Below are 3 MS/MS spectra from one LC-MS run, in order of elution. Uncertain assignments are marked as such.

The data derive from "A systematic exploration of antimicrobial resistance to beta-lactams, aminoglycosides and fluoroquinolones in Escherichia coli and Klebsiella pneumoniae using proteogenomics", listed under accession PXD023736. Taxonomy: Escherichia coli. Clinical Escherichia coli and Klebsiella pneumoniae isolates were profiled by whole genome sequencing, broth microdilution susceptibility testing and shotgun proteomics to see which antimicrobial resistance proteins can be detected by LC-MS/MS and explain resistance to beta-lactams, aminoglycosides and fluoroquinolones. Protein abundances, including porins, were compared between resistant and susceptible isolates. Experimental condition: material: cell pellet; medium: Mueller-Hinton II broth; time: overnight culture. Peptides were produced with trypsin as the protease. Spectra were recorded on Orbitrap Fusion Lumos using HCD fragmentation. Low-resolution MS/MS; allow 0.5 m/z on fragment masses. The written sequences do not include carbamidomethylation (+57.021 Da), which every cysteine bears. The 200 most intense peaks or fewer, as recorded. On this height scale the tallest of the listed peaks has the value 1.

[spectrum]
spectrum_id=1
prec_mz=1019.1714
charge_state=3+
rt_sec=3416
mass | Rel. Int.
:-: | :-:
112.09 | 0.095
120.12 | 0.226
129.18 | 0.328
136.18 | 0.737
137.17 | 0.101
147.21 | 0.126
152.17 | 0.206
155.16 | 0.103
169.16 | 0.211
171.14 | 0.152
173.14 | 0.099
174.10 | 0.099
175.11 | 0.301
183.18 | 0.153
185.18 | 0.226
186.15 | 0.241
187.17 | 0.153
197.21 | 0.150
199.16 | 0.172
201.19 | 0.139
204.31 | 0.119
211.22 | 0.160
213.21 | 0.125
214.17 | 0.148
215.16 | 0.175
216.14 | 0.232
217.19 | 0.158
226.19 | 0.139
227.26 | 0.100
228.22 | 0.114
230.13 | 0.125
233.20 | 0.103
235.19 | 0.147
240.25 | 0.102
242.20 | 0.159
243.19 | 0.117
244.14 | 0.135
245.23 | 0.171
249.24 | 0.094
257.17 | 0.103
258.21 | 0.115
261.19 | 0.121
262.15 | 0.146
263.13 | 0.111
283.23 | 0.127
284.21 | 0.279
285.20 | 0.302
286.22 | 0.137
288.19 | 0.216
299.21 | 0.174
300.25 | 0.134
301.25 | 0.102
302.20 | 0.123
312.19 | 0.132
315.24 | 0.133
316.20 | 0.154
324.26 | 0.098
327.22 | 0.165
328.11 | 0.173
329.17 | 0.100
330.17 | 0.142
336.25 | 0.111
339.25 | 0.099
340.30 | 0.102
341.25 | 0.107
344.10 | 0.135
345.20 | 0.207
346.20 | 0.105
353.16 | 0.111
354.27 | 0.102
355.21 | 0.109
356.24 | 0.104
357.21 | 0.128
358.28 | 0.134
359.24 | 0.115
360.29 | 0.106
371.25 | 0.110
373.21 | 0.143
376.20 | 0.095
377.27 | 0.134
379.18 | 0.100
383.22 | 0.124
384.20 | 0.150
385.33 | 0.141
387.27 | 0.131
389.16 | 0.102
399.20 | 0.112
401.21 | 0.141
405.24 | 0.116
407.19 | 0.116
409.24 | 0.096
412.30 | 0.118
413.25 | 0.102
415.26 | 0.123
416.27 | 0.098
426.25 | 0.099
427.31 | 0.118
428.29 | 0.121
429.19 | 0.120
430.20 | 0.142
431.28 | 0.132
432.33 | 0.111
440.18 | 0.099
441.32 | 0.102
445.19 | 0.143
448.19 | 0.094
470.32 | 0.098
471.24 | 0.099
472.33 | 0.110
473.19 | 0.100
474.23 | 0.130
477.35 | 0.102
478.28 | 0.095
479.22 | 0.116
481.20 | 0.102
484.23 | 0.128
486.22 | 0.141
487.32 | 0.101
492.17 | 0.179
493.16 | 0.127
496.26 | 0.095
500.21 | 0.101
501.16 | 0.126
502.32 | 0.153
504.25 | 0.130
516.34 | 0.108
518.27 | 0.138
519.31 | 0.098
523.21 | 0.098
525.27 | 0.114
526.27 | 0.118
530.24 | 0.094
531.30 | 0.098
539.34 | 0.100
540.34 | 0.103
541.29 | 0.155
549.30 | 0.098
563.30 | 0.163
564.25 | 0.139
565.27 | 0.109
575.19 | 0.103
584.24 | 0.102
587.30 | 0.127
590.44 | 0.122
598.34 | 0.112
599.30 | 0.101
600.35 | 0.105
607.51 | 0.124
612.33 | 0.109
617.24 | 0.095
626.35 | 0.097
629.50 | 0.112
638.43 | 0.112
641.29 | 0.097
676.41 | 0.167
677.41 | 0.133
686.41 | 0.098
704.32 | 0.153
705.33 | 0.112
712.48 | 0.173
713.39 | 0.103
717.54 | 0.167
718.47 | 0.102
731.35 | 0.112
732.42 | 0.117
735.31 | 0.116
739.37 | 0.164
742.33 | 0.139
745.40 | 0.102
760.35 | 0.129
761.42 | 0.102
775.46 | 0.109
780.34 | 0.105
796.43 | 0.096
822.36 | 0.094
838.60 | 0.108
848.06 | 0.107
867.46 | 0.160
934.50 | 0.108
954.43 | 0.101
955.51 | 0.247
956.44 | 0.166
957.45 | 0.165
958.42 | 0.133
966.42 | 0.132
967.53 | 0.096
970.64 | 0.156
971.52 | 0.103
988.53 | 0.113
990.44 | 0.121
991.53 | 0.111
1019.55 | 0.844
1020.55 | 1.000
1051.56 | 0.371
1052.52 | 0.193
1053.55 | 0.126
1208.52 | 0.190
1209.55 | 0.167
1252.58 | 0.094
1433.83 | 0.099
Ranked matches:
1. TDSTVKQPIVDEGSNAAFDIVYSDAQGVK at M+1 - 0.95
2. TDSTVKQPIVDEGSN(+0.98)AAFDIVYSDAQGVK - 0.05
Monoisotopic mass: 3053.4829 Da
Taxon: Escherichia coli
Measured neutral mass: 3054.492 Da (M+1 peak)
Order taken from the database: T1-T4, K6-Q7, P8-I9, V10-D19, Q26-V28
Marked peaks, assuming the first: 120.12 immonium F; 129.18 y1-H2O+; 136.18 immonium Y; 147.21 y1+; 216.14 y4++; 285.20 y3-H2O+; 405.24 b4+; 502.32 y5+; 504.25 b5+; 617.24 y6+; 704.32 y7+; 742.33 y14++ or b7-H2O+; 760.35 b7+; 867.46 y8+; 966.42 y9+; 967.53 y9+ 13C; 970.64 b9+; 971.52 b9+ 13C; 988.53 b19++; 1051.56 b10-H2O+; 1052.52 b10-H2O+ 13C

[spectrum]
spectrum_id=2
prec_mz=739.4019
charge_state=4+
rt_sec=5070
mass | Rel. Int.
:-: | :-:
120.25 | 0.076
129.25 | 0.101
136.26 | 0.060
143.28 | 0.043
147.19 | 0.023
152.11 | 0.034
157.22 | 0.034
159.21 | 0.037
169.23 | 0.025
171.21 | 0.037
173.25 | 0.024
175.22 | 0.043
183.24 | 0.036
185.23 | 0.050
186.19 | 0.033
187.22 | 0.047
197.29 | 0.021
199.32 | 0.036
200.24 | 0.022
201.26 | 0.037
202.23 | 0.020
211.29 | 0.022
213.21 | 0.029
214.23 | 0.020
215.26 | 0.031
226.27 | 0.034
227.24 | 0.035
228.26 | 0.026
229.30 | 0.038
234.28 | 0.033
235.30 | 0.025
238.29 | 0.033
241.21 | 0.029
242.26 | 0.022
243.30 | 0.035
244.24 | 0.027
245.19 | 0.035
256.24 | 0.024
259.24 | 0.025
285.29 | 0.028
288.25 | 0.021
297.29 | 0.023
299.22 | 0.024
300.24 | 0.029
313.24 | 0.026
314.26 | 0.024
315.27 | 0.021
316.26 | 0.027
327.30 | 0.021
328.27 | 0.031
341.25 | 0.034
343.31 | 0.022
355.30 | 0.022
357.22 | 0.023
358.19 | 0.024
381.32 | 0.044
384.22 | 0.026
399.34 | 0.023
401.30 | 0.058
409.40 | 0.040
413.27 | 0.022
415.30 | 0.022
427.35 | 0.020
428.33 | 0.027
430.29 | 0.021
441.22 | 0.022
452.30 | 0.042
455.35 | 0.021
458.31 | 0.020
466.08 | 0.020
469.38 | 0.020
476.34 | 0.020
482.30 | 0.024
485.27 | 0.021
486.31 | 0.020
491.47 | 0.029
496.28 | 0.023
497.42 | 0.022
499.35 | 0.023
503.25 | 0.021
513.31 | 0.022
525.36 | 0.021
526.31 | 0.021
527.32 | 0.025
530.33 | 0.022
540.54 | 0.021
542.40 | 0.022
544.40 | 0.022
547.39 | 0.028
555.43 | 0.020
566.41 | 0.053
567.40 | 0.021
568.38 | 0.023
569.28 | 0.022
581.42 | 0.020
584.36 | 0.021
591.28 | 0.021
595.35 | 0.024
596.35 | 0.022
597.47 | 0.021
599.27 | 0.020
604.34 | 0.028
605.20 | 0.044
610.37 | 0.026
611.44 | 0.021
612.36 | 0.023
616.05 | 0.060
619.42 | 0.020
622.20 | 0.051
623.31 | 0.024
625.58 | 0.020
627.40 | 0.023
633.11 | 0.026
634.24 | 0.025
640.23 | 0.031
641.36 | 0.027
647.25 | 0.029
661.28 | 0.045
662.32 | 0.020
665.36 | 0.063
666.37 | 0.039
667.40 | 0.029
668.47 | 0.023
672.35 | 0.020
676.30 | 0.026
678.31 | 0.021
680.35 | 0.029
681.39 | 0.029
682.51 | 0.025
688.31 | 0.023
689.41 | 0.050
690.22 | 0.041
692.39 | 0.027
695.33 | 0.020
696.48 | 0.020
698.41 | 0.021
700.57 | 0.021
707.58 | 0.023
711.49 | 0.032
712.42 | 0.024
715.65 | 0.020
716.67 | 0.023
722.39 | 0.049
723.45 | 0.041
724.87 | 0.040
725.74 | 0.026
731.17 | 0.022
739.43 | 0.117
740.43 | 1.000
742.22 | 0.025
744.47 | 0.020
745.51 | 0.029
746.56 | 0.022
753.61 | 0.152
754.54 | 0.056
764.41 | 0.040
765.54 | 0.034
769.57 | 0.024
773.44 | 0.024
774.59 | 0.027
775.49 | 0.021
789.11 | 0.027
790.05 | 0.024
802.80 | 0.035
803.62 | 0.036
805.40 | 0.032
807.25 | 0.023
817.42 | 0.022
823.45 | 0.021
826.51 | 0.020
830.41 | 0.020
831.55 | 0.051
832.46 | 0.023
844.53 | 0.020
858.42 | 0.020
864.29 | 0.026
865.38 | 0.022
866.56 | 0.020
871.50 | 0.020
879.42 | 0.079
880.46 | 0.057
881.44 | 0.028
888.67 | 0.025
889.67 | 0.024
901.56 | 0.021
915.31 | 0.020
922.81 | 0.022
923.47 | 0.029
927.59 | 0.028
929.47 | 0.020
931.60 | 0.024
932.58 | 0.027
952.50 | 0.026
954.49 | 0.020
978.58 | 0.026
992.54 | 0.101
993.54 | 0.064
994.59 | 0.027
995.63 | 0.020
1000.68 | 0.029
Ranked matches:
1. LANKPGVHIYNLGAGVGN(+0.98)SVLDVVNAFSK - 0.35
2. LAN(+0.98)KPGVHIYNLGAGVGNSVLDVVNAFSK - 0.30
3. LANKPGVHIYNLGAGVGNSVLDVVNAFSK at M+1 - 0.25
Taxon: Escherichia coli
Measured neutral mass: 2953.578 Da
Marked peaks, assuming the first: 120.25 immonium F; 129.25 y1-H2O+; 136.26 immonium Y; 147.19 y1+; 185.23 b2+; 234.28 y2+; 299.22 b3+; 381.32 y3+; 427.35 b4+; 452.30 y4+; 566.41 y5+; 567.40 y5+ 13C; 581.42 b6+; 622.20 b19+++; 665.36 y6+; 689.41 b13++; 753.61 b15++; 764.41 y7+; 817.42 b8+; 831.55 b17++; 879.42 y8+; 880.46 y8+ 13C; 992.54 y9+; 993.54 y9+ 13C

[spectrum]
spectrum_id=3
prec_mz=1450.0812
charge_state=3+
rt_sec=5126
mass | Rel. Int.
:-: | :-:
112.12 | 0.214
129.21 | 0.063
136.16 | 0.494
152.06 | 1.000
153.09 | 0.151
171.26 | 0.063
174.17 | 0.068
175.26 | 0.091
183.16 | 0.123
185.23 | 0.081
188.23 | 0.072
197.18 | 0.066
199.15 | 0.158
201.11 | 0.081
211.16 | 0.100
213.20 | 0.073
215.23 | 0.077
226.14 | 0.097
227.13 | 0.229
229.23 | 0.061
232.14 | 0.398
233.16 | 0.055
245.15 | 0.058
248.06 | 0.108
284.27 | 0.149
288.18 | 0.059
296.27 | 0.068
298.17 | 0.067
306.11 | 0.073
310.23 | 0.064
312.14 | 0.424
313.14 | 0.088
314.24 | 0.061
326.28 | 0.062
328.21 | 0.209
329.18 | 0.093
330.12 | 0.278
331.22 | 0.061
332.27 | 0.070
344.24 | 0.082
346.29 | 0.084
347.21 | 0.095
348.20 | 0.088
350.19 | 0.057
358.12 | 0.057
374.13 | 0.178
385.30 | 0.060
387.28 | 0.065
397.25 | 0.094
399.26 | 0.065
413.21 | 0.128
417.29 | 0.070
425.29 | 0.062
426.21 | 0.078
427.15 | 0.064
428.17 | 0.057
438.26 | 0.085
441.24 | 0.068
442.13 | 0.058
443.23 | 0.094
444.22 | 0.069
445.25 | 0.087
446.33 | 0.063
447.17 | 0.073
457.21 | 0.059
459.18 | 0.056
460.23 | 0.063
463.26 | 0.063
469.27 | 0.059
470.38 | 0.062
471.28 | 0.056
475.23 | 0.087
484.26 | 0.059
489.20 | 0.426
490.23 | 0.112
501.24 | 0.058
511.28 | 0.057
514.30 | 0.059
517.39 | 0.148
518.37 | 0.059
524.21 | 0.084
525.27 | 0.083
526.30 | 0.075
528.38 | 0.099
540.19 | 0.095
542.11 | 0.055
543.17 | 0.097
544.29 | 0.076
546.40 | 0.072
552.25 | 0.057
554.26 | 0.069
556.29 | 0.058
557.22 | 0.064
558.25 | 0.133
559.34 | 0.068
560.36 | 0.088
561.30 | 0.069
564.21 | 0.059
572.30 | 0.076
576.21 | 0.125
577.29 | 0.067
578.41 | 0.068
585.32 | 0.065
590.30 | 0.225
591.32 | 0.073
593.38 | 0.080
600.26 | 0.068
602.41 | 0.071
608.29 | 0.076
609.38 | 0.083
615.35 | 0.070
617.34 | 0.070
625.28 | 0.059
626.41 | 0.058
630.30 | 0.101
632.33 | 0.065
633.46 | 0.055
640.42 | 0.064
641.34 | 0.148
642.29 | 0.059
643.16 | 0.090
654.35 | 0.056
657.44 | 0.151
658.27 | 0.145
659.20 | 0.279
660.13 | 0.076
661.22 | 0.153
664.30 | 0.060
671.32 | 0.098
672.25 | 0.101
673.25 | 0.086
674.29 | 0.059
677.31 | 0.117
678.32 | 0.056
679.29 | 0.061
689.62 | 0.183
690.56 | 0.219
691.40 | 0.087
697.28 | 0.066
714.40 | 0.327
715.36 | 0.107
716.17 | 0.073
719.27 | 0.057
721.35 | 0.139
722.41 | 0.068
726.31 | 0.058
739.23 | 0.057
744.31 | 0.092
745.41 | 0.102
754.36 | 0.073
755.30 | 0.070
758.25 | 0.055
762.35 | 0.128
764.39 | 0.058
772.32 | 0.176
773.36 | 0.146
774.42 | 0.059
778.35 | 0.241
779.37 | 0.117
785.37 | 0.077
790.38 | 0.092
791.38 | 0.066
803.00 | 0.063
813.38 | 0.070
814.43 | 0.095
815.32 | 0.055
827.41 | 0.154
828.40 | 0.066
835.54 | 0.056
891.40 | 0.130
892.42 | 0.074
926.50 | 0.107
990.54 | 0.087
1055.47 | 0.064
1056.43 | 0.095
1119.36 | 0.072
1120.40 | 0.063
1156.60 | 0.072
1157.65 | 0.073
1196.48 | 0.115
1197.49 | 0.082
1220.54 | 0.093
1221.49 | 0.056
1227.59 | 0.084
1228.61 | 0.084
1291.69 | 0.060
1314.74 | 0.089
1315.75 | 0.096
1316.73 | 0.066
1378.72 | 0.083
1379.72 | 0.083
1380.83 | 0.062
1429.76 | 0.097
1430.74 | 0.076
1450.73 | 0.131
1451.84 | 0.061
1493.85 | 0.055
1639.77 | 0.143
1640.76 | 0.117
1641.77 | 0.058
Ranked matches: not identified
Measured neutral mass: 4347.222 Da